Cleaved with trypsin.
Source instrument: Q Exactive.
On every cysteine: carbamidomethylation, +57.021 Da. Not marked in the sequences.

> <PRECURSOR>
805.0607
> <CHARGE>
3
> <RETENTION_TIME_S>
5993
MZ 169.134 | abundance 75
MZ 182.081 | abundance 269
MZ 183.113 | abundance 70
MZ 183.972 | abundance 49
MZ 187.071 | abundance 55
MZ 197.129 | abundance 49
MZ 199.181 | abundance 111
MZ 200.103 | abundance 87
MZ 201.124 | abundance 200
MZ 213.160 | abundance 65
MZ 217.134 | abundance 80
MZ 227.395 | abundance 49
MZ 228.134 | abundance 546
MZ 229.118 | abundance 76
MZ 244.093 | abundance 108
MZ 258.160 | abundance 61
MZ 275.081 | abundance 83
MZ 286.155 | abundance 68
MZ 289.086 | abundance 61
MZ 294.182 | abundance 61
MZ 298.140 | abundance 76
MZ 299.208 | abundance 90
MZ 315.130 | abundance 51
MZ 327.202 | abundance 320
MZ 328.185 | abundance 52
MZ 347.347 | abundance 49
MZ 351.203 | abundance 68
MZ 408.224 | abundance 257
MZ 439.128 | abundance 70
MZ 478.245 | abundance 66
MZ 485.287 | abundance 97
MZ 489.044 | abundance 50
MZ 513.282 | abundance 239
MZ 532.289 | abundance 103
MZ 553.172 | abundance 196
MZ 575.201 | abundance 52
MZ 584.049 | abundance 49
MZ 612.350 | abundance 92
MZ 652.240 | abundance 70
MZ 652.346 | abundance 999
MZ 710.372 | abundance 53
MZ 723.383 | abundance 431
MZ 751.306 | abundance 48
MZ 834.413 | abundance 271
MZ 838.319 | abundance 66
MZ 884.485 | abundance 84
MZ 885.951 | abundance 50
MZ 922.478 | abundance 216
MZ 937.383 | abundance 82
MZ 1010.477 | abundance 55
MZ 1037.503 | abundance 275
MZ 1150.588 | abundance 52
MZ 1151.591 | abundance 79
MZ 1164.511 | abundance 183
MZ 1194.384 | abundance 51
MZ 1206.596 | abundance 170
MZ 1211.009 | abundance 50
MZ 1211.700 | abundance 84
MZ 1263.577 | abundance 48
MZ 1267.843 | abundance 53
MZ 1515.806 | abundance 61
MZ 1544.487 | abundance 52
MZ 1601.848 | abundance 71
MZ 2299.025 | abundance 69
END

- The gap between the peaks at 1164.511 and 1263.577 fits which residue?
  The gap amounts to 99.066; the matching residue is valine (V) at residue mass 99.068.

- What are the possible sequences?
  AGVVWVNCYDVLDAQAPFGGFK (prob. 99%)

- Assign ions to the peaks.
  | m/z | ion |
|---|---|
| 187.071 | internal DA |
| 200.103 | internal AQ |
| 201.124 | internal LD-CO |
| 213.160 | internal VL |
| 228.134 | b3 |
| 229.118 | internal LD |
| 258.160 | internal VW-CO |
| 275.081 | internal NC |
| 286.155 | internal VW |
| 294.182 | y2 |
| 299.208 | a4 |
| 315.130 | internal DAQ |
| 327.202 | b4 |
| 328.185 | internal DVL |
| 351.203 | y3 |
| 408.224 | y4 |
| 439.128 | internal CYD |
| 485.287 | a5 |
| 513.282 | b5 |
| 553.172 | internal NCYD |
| 612.350 | b6 |
| 652.346 | y6 |
| 723.383 | y7 |
| 834.413 | y8-NH3 |
| 922.478 | y9 |
| 1037.503 | y10 |
| 1150.588 | y11 |
| 1164.511 | b10 |
| 1263.577 | b11 |